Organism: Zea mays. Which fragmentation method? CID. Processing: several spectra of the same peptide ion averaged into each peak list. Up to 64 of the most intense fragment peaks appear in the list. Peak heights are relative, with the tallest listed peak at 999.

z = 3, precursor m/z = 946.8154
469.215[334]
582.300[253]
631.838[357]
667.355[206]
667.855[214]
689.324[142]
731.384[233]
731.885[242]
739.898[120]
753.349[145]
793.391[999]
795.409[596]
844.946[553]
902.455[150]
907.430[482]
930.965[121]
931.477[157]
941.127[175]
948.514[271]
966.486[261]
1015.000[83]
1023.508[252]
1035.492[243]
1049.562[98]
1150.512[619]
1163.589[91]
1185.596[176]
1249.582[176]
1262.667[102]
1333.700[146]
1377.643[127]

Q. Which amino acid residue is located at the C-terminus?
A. Residue: arginine (R).

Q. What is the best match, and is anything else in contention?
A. GVVLTHGGQVTNVAQQVDGANPNLYMR
P(correct): 0.99

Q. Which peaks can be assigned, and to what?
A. 469.215: y3+, 582.300: y4+, 793.391: y6+, 907.430: y7+, 1035.492: y9+, 1150.512: y10+, 1249.582: y11+, 1377.643: y12+, 689.324: y12++, 753.349: y13++, 948.514: b10+, 1049.562: b11+, 1163.589: b12+, 1262.667: b13+, 631.838: b13++, 1333.700: b14+, 667.355: b14++, 731.384: b15++, 795.409: b16++, 844.946: b17++, 902.455: b18++, 930.965: b19++, 966.486: b20++, 1023.508: b21++, 1185.596: b24++, 931.477: b10-NH3+, 1015.000: b21-NH3++, 941.127: parent-NH3+++, 667.855: b14++ iso1, 731.885: b15++ iso1

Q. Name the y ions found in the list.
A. y3, y4, y6, y7, y9, y10, y11, y12 and y13.